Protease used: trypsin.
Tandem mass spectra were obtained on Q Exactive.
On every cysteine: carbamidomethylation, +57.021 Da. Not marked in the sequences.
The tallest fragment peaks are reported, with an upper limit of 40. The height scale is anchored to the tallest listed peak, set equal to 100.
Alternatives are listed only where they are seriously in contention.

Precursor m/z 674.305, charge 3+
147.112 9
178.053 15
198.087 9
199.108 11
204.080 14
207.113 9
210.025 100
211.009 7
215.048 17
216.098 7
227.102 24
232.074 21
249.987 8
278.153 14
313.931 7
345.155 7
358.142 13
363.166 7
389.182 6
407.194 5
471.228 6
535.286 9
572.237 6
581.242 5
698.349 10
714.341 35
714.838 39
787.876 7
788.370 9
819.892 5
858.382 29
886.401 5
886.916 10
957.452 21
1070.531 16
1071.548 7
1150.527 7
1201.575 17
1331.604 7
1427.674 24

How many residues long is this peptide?
16 residues long.

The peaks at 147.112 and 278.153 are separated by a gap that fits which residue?
The separation is 131.041, consistent with methionine (M) at residue mass 131.040.

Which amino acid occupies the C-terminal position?
That is lysine (K).

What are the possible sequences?
ACQSFPEMLVCYKEMK
Chance of being right: 99%
Not ruled out: n/a

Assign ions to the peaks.
147.112 is y1; 198.087 is internal QS-H2O; 199.108 is internal PE-CO; 204.080 is a2; 216.098 is internal QS; 227.102 is internal PE; 232.074 is b2; 278.153 is y2; 345.155 is internal QSF-H2O; 358.142 is internal PEM; 363.166 is internal QSF; 389.182 is y3-H2O; 407.194 is y3; 471.228 is internal PEML; 535.286 is y4; 698.349 is y5; 714.341 is y11^2; 714.838 is y11^2 iso1; 787.876 is y12^2; 858.382 is y6; 886.401 is y14-H2O^2; 886.916 is y14-NH3^2; 957.452 is y7; 1070.531 is y8; 1201.575 is y9; 1427.674 is y11

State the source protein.
Uncharacterized protein (C3747_146g35, A0A2V2W7M5, Trypanosoma cruzi), residues 76 to 91 (not unique: other genes encoding it, 1).

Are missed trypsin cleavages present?
The number of missed sites is 1: after K13.

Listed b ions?
b2.

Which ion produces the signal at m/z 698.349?
m/z 698.349 is y5: the last 5 residues (YKEMK), charge 1+.